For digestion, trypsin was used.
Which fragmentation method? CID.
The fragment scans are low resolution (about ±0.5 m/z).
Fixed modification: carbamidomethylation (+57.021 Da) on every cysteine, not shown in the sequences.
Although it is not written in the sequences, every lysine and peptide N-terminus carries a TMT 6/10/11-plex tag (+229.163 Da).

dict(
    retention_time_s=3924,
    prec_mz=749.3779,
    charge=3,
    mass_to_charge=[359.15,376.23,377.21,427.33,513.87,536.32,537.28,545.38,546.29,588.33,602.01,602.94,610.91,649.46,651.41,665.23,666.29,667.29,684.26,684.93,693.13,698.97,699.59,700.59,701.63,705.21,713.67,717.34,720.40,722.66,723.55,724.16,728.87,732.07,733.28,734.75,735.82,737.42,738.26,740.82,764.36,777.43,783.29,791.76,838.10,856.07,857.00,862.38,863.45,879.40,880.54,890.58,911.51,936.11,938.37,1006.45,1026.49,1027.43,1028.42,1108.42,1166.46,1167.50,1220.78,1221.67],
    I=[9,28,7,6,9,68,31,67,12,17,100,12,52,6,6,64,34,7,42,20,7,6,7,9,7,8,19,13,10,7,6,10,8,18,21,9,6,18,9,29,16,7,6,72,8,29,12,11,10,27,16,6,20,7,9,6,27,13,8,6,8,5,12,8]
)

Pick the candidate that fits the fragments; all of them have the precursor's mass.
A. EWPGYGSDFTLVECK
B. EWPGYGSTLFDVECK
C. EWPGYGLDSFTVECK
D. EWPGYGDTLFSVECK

Option B: EWPGYGSTLFDVECK.

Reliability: near certain, 99%
Interpreted peaks: 376.23 y1; 536.32 y2; 665.23 y3; 764.36 y4; 879.40 y5; 1026.49 y6; 513.87 y6²⁺; 359.15 b1; 862.38 b5; 1006.45 b7; 610.91 b9²⁺; 684.26 b10²⁺; 791.76 b12²⁺; 856.07 b13²⁺; 602.01 b9-H2O²⁺; 545.38 b8-H2O²⁺ or b2; 377.21 y1 iso1; 537.28 y2 iso1; 666.29 y3 iso1; 880.54 y5 iso1; 1027.43 y6 iso1